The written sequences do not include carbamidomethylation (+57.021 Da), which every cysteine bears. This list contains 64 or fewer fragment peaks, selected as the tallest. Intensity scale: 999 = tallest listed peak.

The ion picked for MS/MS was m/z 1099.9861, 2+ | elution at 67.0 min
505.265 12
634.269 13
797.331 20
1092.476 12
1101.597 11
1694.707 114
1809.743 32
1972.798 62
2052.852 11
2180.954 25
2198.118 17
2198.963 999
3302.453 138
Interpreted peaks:
mz,ion
505.265,b4
634.269,y5
797.331,y6
1694.707,y13
1809.743,y14
1972.798,y15
2052.852,b16
2198.963,precursor
Candidate: LIYDPFCENLHYNEDEK 90%
Molecular formula: C98H139N23O33S
Calculated monoisotopic mass: 2197.9626 Da
Mass error: -2.3 ppm
Matched intensity: 86%
Residues whose order the peaks leave open: P5-H11, N13-E16

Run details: Digestion: trypsin. Acquired on timsTOF Pro.